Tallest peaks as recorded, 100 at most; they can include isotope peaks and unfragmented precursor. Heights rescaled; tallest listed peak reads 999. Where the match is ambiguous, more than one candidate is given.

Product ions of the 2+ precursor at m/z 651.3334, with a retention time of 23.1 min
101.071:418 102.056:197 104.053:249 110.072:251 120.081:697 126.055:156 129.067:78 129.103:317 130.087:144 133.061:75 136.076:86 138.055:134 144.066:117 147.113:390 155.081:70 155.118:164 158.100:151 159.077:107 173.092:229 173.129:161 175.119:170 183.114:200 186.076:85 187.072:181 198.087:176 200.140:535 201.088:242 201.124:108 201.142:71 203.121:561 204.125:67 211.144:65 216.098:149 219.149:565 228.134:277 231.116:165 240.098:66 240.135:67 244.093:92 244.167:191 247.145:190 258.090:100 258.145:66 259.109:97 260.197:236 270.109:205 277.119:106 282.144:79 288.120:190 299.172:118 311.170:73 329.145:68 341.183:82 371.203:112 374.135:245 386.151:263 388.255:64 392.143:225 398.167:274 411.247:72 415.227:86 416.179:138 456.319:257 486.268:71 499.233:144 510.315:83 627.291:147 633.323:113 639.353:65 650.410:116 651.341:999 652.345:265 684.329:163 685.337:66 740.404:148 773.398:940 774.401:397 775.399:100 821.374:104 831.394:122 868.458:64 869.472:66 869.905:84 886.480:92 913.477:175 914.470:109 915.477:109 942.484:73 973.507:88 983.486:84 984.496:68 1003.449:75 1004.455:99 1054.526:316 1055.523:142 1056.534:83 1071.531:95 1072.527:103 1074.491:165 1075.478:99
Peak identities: 147.113 = y(1) +K, 388.255 = y(3) +LQ, 773.398 = y(6) +PC(+57.02)Q, 886.480 = y(7) +I, 973.507 = y(8) +S, 201.088 = b(2) +AE, 329.145 = b(3) +Q, 416.179 = b(4) +S, 129.103 = y(1)-H2O, 130.087 = y(1)-NH3, 258.145 = y(2)-NH3, 869.472 = y(7)-NH3, 398.167 = b(4)-H2O, 173.092 = a(2), 101.071 = immonium Q, 102.056 = immonium E, 774.401 = y(6) M+1, 775.399 = y(6) M+2
Likeliest peptide: AEQSIPC(+57.02)QLQK, very strong, 99%
Modified residues: carbamidomethylation on C7; Formula: C54H92N16O19S; Theoretical neutral mass: 1300.6445 Da; Share of listed intensity explained: 24%; Cleavages seen: 6 of 10; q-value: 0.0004; Measured neutral mass: 1300.652 Da; Residues whose order the peaks leave open: A1-E2, P6-Q8, L9-Q10

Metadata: The proteins had been digested by trypsin. Fragmentation | HCD.